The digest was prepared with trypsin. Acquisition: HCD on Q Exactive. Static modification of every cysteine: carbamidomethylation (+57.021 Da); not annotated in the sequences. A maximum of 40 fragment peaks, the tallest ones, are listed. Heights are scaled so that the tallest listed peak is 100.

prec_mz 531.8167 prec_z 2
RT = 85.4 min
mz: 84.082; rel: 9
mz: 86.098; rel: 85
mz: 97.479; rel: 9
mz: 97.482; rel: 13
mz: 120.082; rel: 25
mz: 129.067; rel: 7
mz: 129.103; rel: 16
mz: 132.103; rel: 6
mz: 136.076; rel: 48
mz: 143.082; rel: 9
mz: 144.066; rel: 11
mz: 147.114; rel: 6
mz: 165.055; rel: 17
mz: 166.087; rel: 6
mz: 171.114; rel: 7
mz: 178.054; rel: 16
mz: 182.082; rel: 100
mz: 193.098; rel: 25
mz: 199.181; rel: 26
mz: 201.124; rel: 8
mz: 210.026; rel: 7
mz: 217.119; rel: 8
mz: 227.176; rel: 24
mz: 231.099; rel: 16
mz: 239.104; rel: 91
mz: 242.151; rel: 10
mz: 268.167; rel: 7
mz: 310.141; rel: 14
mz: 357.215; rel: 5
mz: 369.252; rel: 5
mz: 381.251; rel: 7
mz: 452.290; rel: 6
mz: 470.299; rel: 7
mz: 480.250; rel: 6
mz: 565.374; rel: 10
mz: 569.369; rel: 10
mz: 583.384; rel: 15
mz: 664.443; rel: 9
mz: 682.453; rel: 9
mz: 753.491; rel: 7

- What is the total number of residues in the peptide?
  11 residues long.

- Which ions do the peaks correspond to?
  86.098 (Imm-L/I); 129.067 (internal-AG); 136.076 (Imm-Y); 143.082 (internal-AA); 171.114 (internal-AV); 182.082 (y_1); 199.181 (a_2); 227.176 (b_2); 239.104 (y_2); 242.151 (internal-AAV); 310.141 (y_3); 357.215 (internal-LTAA); 480.250 (y_5); 565.374 (b_6-H2O); 583.384 (b_6); 664.443 (b_7-H2O); 682.453 (b_7); 753.491 (b_8)

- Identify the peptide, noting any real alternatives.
    LLLTAAVAAGY (near certain)

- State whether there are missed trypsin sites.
  Missed cleavages: none.